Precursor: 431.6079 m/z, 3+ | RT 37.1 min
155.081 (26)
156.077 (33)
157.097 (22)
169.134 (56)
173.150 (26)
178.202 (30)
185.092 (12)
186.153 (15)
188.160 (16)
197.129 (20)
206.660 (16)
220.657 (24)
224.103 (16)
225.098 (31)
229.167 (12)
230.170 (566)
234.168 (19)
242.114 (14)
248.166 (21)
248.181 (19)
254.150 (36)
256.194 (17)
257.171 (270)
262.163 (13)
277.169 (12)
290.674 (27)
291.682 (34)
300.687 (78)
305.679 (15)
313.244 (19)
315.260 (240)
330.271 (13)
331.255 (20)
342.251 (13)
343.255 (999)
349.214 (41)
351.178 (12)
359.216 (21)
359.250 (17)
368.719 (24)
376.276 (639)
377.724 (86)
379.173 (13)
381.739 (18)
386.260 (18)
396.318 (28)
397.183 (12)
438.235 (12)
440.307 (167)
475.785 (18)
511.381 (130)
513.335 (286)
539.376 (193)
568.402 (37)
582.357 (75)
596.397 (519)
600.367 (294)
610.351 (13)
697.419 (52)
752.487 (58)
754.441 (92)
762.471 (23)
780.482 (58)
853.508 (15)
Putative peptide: (+229.16)-LPVGPSHK(+229.16)
Confidence in the match: 99%
Error: +0.1 ppm
Matched intensity: 91%
From protein: NADH dehydrogenase [ubiquinone] 1 alpha subcomplex subunit 7 (Ndufa7, Q9Z1P6)
Location: 41-48
Species: Mus musculus
Order not fixed by the main ion series: none
Assignments:
155.081,int. GP
157.097,int. VG
169.134,int. PV-CO
185.092,int. PS
197.129,int. PV
224.103,int. GPS-H2O
225.098,int. SH
230.170,whole tag
242.114,int. GPS
254.150,int. PVG
257.171,y2++
291.682,y3-H2O++
300.687,y3++
315.260,a1+
343.255,b1+
349.214,y4++
359.250,y1-NH3+
368.719,y5-H2O++
376.276,y1+
377.724,y5++
379.173,int. GPSH
438.235,int. PVGPS
440.307,b2+
475.785,y7++
511.381,a3+
513.335,y2+
539.376,b3+
568.402,a4+
582.357,y3-H2O+
596.397,b4+
600.367,y3+
697.419,y4+
752.487,a6+
754.441,y5+
762.471,b6-H2O+
780.482,b6+
853.508,y6+

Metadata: Sample organism: Mus musculus. Conditions of this sample: run type: fraction series; material: liver; genotype: Hlcs floxed; time: 24 h fasted; tmt mix: eGFP-injected control and iCre-injected Hlcs liver knockout; fraction: 12. The proteins had been digested by trypsin. How were the spectra acquired? On Orbitrap Fusion Lumos, using HCD.